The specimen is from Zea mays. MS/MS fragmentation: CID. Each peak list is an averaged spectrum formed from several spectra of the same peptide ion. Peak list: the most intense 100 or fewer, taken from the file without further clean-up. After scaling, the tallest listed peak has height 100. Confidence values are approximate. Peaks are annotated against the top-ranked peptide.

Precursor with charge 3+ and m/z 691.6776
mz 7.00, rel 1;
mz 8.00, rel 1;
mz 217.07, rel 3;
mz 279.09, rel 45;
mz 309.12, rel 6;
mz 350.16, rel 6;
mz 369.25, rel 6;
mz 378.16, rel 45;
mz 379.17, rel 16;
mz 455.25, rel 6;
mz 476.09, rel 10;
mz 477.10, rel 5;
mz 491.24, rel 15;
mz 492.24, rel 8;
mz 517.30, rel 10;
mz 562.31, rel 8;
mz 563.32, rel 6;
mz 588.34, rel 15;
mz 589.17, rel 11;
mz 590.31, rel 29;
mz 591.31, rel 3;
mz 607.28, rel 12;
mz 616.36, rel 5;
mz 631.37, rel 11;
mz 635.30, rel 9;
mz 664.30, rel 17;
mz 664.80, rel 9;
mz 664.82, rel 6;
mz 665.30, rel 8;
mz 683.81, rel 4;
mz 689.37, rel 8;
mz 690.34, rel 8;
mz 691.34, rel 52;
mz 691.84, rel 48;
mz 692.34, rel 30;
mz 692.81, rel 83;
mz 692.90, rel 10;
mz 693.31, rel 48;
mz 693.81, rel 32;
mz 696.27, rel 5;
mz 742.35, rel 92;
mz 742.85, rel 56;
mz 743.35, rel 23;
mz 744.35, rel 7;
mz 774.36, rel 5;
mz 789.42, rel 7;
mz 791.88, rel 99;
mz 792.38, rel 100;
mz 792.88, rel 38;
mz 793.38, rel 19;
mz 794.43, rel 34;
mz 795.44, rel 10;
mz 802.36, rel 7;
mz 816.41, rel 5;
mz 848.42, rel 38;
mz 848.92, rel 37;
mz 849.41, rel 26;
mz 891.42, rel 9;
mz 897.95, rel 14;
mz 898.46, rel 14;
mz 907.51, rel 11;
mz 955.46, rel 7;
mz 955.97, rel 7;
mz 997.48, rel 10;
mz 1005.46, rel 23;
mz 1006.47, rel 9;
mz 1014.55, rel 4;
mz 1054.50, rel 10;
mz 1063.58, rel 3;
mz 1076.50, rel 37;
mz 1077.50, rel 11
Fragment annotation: 517.30 y5; 588.34 y6; 1005.46 y10; 1076.50 y11; 607.28 y12^2; 664.30 y14^2; 742.35 y16^2; 791.88 y17^2; 848.42 y18^2; 897.95 y19^2; 955.46 y20^2; 279.09 b2; 378.16 b3; 491.24 b4; 590.31 b5; 689.37 b6; 997.48 b10; 683.81 y15-H2O^2; 350.16 a3; 562.31 a5; 309.12 GGGH internal; 369.25 IVVG internal; 492.24 b4 iso1; 563.32 a5 iso1; 591.31 b5 iso1; 664.80 y14^2 iso1; 665.30 y14^2 iso2; 742.85 y16^2 iso1; 743.35 y16^2 iso2; 792.38 y17^2 iso1; 792.88 y17^2 iso2; 793.38 y17^2 iso3; 848.92 y18^2 iso1; 849.41 y18^2 iso2; 898.46 y19^2 iso1; 955.97 y20^2 iso1; 1006.47 y10 iso1; 1077.50 y11 iso1
Sequence: YDVIVVGGGHAGC[+57.0215]EAALASAR, secure
PTMs: carbamidomethylation on C13
Calculated mass: 2072.0109 Da
Explained intensity: 64%
Backbone bonds with an ion: 12 of 20
Residues whose order the peaks leave open: G12-A15, L17-R21